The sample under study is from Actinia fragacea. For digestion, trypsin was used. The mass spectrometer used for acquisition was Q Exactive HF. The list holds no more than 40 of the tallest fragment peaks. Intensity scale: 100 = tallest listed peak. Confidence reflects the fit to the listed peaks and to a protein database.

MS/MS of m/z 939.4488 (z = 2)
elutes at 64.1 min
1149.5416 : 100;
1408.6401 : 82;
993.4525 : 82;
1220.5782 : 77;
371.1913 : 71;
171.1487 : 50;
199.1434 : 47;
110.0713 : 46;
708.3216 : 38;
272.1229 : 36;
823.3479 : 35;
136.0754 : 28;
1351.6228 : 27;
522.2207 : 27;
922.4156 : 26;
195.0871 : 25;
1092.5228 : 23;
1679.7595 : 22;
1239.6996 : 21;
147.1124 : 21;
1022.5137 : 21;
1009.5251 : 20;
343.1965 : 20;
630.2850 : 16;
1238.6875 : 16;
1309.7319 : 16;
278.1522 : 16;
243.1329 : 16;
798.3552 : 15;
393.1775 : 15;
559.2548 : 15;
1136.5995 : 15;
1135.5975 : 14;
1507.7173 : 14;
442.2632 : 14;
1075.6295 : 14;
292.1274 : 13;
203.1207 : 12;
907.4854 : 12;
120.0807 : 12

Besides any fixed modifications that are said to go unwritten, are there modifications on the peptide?
Negative.

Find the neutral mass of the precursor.
1876.883 Da, from (m/z − 1.00728) × 2.

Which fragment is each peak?
147.11 -> y1, 278.15 -> y2, 393.18 -> y3, 522.22 -> y4, 708.32 -> y6, 823.35 -> y7, 922.42 -> y8, 993.45 -> y9, 1092.52 -> y10, 1149.54 -> y11, 1220.58 -> y12, 1351.62 -> y13, 1408.64 -> y14, 1507.72 -> y15, 1679.76 -> y17, 199.14 -> b2, 371.19 -> b4, 171.15 -> a2, 343.20 -> a4, 272.12 -> internal-VGD

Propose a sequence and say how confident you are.
VVGDVGMAGVAVDSVEDMK
Posterior probability: 0.99